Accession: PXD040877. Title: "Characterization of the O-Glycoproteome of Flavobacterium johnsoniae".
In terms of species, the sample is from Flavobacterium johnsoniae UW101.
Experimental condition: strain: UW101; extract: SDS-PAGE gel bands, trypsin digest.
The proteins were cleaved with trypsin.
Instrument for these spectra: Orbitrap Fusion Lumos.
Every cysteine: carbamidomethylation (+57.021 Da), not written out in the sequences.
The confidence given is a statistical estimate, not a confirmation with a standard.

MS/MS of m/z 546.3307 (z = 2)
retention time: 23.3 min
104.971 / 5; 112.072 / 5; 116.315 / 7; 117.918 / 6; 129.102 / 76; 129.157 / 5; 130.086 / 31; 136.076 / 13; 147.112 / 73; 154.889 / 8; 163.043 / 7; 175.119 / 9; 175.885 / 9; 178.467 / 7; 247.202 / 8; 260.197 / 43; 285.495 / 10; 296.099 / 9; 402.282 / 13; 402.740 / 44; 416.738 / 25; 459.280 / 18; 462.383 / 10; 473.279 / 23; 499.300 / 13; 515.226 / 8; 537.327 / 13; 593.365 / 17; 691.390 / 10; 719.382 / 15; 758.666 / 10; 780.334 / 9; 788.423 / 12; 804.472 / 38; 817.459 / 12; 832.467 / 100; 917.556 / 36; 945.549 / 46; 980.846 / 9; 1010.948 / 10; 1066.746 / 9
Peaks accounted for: b7 = 832.467 | y1-H2O = 129.102 | y1 = 147.112 | b8 = 945.549 | y2 = 260.197 | a7 = 804.472 | a8 = 917.556 | y1-NH3 = 130.086 | b7^2 = 416.738 | b8^2 = 473.279 | y5 = 593.365 | b6 = 719.382 | parent-H2O^2 = 537.327 | b4 = 499.300 | imm(Y) = 136.076 | a6 = 691.390
What it could be:
1. KVRDGYLLK | firm, 98%
Modified residues: none
Chemical formula: C50H86N14O13
Monoisotopic mass: 1090.6499 Da
Share of listed intensity explained: 69%
Backbone bonds with an ion: 4 of 8
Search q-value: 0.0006
Organism: Flavobacterium johnsoniae
Stretches of unproven order: K1-D4, G5-Y6